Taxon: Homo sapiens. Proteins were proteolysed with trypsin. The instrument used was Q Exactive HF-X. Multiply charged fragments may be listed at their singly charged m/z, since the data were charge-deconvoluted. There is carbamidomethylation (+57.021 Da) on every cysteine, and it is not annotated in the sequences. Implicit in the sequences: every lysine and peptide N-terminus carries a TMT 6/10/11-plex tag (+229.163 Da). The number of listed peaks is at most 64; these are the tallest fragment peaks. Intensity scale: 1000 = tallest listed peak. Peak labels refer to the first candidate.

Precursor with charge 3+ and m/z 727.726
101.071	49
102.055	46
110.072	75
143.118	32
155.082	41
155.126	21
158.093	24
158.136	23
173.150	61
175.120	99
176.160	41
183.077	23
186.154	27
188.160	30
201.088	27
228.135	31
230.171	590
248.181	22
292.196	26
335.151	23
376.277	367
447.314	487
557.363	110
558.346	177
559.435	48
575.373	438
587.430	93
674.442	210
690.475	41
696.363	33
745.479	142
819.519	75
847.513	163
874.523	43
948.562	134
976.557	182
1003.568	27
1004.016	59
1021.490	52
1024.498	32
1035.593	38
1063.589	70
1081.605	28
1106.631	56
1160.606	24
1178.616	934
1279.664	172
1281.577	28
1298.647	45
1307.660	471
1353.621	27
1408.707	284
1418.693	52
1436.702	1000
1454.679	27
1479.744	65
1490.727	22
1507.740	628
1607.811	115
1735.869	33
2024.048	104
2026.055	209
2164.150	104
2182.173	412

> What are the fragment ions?
immonium Q: 101.07
immonium E: 102.06
int EA-H2O: 183.08
int EA: 201.09
int VQ: 228.14
intact tag: 230.17
y1: 376.28
y2: 447.31
y3-H2O: 557.36
y3-NH3: 558.35
a1: 559.44
y3: 575.37
b1: 587.43
y4: 674.44
a2: 690.48
y5: 745.48
a3: 819.52
b3: 847.51
y6: 874.52
a4: 948.56
b4: 976.56
y7: 1003.57
a5: 1035.59
b5: 1063.59
b6-H2O: 1160.61
b6: 1178.62
a7: 1279.66
b7: 1307.66
a8: 1408.71
b8-H2O: 1418.69
b8: 1436.70
a9: 1479.74
b9-NH3: 1490.73
b9: 1507.74

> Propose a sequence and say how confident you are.
KMEESDEEAVQAK
P(correct): 0.99

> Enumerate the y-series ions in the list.
y1, y2, y3, y4, y5, y6 and y7.

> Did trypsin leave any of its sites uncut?
Missed sites: 1, after K1.

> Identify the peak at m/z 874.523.
The annotation at m/z 874.523 is y6, which stands for the last 6 residues (EAVQAK), charge 1+.